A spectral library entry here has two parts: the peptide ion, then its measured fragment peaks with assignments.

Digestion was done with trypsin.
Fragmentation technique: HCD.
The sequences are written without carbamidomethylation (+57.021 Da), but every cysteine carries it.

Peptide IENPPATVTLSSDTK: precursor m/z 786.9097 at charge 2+
110.072 5
120.081 10
126.055 35
129.066 4
129.102 7 y1-H2O
138.055 21
141.103 4
144.066 30
147.113 9 y1
168.066 8
169.134 6
173.449 4
184.108 12 internal NP-CO
186.076 40
195.112 4 internal PP
197.129 4
201.123 4 internal TV
204.087 36
209.055 4
212.104 6 internal NP
214.091 4
215.139 24 a2
221.127 4
226.082 5 internal EN-H2O
227.583 4
230.149 5 y2-H2O
243.134 36 b2
244.094 9 internal EN
248.161 20 y2
254.841 4
256.611 5
260.140 8
265.729 4
288.134 7
347.328 5
351.130 4
357.177 23 b3
450.222 7 y4
460.240 14
531.843 5
537.252 9 y5
560.298 14 y11^2+
599.818 6 y12-H2O^2+
608.824 100 y12^2+
657.336 7 y13-NH3^2+
730.841 10
751.382 23 y7
811.348 8
850.455 9 y8
858.378 13
888.439 11
951.493 17 y9
969.494 19
987.510 12
1022.532 13 y10
1056.587 6
1118.543 11
1119.584 67 y11
1216.644 49 y12
1217.629 23
1330.698 7 y13
1460.680 9
1461.712 8
1470.698 11
How sure: confident